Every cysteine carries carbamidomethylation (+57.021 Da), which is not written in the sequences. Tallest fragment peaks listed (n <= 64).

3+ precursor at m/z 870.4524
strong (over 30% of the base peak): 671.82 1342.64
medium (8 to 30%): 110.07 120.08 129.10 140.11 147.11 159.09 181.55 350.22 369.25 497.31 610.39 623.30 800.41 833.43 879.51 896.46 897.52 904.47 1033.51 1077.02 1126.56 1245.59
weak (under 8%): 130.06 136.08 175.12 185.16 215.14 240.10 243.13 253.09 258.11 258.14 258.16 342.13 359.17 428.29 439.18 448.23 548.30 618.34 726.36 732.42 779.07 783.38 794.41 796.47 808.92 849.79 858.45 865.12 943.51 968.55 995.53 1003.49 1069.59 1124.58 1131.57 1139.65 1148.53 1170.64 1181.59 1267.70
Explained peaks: 671.82 y13++ | 1342.64 y13 | 1245.59 y12 | 159.09 immonium W | 833.43 y8 | 610.39 b4 | 904.47 y9 | 497.31 b3 | 1033.51 y10 | 369.25 b2 | 879.51 b6-H2O | 623.30 y12++ | 897.52 b6 | 240.10 internal EQ-H2O | 175.12 y1 | 796.47 b5 | 243.13 internal LE | 618.34 y5 | 439.18 internal PPDE | 215.14 internal TL | 1148.53 y11 | 448.23 y3 | 342.13 internal PDE | 1267.70 b9 | 1139.65 b8 | 258.11 internal EQ
Ranking:
* K(+56.03)K(+56.03)QIWTLEQPPDEAGSAAVCLR (85%)
* other (15%)
PTMs: propionylation on K1 and propionylation on K2
Molecular formula: C115H185N31O36S
Error: +1.3 ppm
Intensity explained: 53%
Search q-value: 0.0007
Protein match: Fascin (FSCN1, Q16658)
Protein's organism: Homo sapiens
Neutral mass: 2608.335 Da
Stretches of unproven order: L7-E8, G15-A17, A18-V19, C20-L21

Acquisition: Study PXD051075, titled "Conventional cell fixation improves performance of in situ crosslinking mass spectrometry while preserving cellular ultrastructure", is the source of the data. Species listed for the study: Escherichia coli and Homo sapiens. Recorded for this sample: strain: A549; material: cells; treatment: no fixation; dose: 1 mM labeling reagent; time: 30 min labeling; medium: Ham's F-12K with 10% FBS. The enzyme used for digestion was trypsin. Instrument = Orbitrap Eclipse; fragmentation = HCD.